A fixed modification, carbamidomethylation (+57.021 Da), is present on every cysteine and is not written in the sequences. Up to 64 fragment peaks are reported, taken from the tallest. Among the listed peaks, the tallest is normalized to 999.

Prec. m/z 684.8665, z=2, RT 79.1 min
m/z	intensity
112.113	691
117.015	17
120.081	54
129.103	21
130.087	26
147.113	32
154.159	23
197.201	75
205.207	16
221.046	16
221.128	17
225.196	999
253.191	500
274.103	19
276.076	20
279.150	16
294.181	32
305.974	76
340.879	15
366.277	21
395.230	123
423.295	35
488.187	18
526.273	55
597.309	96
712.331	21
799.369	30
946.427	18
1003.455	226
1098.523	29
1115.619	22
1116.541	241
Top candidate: (+26)-LLLGFSDAMTFK (confidence 40%); (+26)-ILLGFSDAMTFK (confidence 40%)
Neutral mass: 1367.718 Da
Interpreted peaks, taking the likeliest candidate:
112.11 → a1
120.08 → immonium F
129.10 → y1-18
130.09 → y1-17
147.11 → y1
225.20 → a2
253.19 → b2
274.10 → int(SDA)
294.18 → y2
366.28 → b3
395.23 → y3
423.30 → b4
526.27 → y4
597.31 → y5
712.33 → y6
799.37 → y7
946.43 → y8
1003.46 → y9
1098.52 → y10-18
1116.54 → y10

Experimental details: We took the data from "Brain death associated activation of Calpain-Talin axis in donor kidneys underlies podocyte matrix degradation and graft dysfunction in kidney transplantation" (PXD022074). Biological source: Homo sapiens. Biopsies homogenised in RIPA with inhibitors; pools of five per outcome separated by SDS-PAGE, lanes cut into horizontal slices, in-gel reduction, alkylation and trypsin digestion; nano-UHPLC-MS/MS on Q Exactive HF, label-free. Conditions of this sample: run type: fraction series; material: kidney cortex biopsy, pooled; fraction: gel slice 13. Protease for the digest: trypsin. The mass spectrometer was Q Exactive HF.